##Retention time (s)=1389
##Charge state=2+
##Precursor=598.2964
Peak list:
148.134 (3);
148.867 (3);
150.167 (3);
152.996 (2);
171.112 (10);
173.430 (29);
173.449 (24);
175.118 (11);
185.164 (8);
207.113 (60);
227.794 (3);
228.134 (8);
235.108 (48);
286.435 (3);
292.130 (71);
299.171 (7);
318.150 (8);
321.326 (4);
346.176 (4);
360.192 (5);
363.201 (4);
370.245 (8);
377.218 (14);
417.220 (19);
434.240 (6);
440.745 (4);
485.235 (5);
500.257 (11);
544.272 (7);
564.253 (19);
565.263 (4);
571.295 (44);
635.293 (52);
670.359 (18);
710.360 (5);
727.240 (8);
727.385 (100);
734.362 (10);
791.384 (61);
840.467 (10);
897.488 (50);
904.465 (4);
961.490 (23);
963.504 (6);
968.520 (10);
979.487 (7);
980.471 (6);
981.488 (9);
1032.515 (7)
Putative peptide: YAGLGVAM[Oxidation]GNAR (confidence 0.99)
Modifications: oxidation on M8; Chemical formula: C50H82N16O16S; Calculated mass: 1194.5815 Da; Error: -2.8 ppm; Backbone bonds with an ion: 9 of 11; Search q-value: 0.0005; Order not shown by the fragments: G9-A11
Annotation:
  175.12 y1 +R
  417.22 y4 +GNA
  564.25 y5 +M[Oxidation]
  635.29 y6 +A
  318.15 y6^2+
  734.36 y7 +V
  791.38 y8 +G
  904.47 y9 +L
  961.49 y10 +G
  1032.52 y11 +A
  235.11 b2 +YA
  292.13 b3 +G
  500.26 y5-64
  571.30 y6-64
  670.36 y7-64
  727.39 y8-64
  840.47 y9-64
  897.49 y10-64
  207.11 a2
  171.11 GL internal
  228.13 GLG internal
  299.17 AGLG internal

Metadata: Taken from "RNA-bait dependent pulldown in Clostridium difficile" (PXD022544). The origin of the sample is Clostridioides difficile 630. Sample details: strain: 630; material: cell lysate; extract: RNA-bait pull-down eluate (streptavidin beads). The protein sample was treated with trypsin for digestion. Data were collected with HCD fragmentation on Orbitrap Fusion.